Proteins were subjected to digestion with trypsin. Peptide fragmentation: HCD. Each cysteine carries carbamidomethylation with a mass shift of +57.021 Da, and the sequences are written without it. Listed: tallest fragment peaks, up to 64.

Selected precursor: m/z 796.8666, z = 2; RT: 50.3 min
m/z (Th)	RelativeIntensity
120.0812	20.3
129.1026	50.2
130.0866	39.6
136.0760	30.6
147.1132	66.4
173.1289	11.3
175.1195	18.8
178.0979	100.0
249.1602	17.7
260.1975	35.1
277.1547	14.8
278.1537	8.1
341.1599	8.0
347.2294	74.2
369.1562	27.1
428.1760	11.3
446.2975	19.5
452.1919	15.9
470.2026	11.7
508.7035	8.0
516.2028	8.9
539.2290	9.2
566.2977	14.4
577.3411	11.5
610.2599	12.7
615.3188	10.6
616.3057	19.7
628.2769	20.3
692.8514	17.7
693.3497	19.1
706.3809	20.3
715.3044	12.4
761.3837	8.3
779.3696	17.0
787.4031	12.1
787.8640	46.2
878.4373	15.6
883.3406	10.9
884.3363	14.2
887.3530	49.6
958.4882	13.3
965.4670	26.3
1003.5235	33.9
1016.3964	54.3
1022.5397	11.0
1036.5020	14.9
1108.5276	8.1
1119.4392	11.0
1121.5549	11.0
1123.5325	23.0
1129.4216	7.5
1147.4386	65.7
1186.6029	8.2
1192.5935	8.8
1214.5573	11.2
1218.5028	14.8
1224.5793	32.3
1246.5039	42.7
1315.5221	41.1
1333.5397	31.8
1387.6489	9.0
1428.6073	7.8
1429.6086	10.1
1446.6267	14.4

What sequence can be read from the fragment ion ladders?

The precursor appears at m/z 796.8666 with charge 2+; its neutral mass is 1591.719 Da.

The y series is read from the C-terminus and starts from water plus a proton (19.018):
y1 147.1132: +128.0954 = K
y2 260.1975: +113.0843 = L/I
y3 347.2294: +87.0319 = S
y4 446.2975: +99.0681 = V
y5 577.3411: +131.0436 = M
y6 706.3809: +129.0398 = E
y8 878.4373: +172.0564 = perhaps D + G (order unknown)
y9 965.4670: +87.0297 = S
y10 1036.5020: +71.0350 = A
y11 1123.5325: +87.0305 = S
y12 1224.5793: +101.0468 = T
y13 1387.6489: +163.0696 = Y
Step from the final y ion to the whole peptide (MH+): 205.08 = Y with the terminal +42.01

We read the b series from the N-terminus, starting from a proton (1.007):
b? 470.2026: +469.1953 = a stretch that the mass alone does not identify
b? 628.2769: +158.0743 = perhaps A + S, or G + T (order unknown)
b? 715.3044: +87.0275 = S
b? 887.3530: +172.0486 = perhaps D + G (order unknown)
b? 1016.3964: +129.0434 = E
b? 1147.4386: +131.0422 = M
b? 1246.5039: +99.0653 = V
b? 1333.5397: +87.0358 = S
b? 1446.6267: +113.0870 = L/I
Delta mass, final b ion to full peptide (MH+ minus water): 128.09 = K

That gives [+42.0106]-YYTSAS<172.0486>EMVSLK; these steps do not settle the rest. Leu and Ile weigh the same, so both are written L.

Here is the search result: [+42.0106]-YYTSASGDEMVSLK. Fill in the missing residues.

172.0486 = GD (calculated 172.048)
Total: 1591.708 Da calculated, 1591.719 Da from the precursor.

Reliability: 90%
Interpreted peaks: 129.1026 y1-H2O; 130.0866 y1-NH3; 136.0760 imm. Y; 147.1132 y1; 260.1975 y2; 347.2294 y3; 446.2975 y4; 452.1919 b3-H2O; 470.2026 b3; 577.3411 y5; 610.2599 b5-H2O; 628.2769 b5; 706.3809 y6; 715.3044 b6; 787.8640 p-H2O++; 878.4373 y8; 887.3530 b8; 965.4670 y9; 1016.3964 b9; 1036.5020 y10; 1119.4392 a10; 1123.5325 y11; 1129.4216 b10-H2O; 1147.4386 b10; 1218.5028 a11; 1224.5793 y12; 1246.5039 b11; 1315.5221 b12-H2O; 1333.5397 b12; 1387.6489 y13; 1428.6073 b13-H2O; 1429.6086 b13-H2O iso1; 1446.6267 b13